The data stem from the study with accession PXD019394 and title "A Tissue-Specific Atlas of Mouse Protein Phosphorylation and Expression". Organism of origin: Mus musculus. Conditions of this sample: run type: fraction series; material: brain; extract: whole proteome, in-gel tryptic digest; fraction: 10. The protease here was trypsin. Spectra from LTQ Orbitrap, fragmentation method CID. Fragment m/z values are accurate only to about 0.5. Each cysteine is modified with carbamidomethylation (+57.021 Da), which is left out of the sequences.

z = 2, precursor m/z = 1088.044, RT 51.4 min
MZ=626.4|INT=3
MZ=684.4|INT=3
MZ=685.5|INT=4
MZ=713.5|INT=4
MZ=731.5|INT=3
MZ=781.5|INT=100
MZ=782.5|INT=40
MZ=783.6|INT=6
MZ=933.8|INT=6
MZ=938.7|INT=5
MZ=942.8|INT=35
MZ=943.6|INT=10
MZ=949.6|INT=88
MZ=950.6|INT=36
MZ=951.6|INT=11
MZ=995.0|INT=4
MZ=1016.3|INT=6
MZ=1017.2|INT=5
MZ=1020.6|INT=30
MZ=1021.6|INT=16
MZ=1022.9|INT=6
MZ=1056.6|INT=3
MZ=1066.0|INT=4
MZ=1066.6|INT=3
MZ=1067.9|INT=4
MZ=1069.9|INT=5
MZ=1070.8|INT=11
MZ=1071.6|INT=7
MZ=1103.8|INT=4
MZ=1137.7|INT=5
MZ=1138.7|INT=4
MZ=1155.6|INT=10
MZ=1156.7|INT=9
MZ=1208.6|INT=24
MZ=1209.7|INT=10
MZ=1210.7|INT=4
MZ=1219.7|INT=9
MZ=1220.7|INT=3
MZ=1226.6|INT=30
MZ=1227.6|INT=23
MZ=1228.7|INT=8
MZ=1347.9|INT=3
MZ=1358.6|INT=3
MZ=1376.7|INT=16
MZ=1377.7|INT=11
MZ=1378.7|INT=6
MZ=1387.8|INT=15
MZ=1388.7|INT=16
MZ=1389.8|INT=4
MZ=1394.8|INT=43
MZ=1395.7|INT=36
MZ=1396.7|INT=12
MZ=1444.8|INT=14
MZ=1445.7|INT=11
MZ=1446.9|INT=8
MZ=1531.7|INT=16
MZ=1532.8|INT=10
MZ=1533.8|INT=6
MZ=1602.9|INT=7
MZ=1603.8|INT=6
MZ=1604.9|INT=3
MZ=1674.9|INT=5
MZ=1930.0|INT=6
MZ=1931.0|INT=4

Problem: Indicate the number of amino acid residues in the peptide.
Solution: 23 amino acid residues.

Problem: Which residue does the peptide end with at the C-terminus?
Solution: Arginine, written R.

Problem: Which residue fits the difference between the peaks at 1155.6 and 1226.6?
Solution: For a gap of 71.0, the match is alanine (A), with residue mass 71.0.

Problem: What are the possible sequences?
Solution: GSFPLAASGPAQAAPAPPPEDAR
Posterior probability: 99%

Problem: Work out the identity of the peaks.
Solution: 684.4 = y6, 781.5 = y7, 949.6 = y9, 1020.6 = y10, 1219.7 = y12, 1387.8 = y14, 1444.8 = y15, 1531.7 = y16, 1602.9 = y17, 942.8 = y20^2, 1016.3 = y21^2, 731.5 = b8, 1155.6 = b13, 1226.6 = b14, 1394.8 = b16, 1930.0 = b21, 685.5 = y14-H2O^2, 626.4 = b7-H2O, 713.5 = b8-H2O, 1066.6 = b12-H2O, 1137.7 = b13-H2O, 1208.6 = b14-H2O, 1376.7 = b16-H2O, 1056.6 = a12, 782.5 = y7 isotope, 950.6 = y9 isotope, 1021.6 = y10 isotope, 1156.7 = b13 isotope, 1220.7 = y12 isotope, 1227.6 = b14 isotope, 1388.7 = y14 isotope, 1395.7 = b16 isotope, 1445.7 = y15 isotope, 1532.8 = y16 isotope, 1603.8 = y17 isotope, 1931.0 = b21 isotope

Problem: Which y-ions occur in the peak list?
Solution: y6, y7, y9, y10, y12, y14, y15, y16, y17, y20 and y21.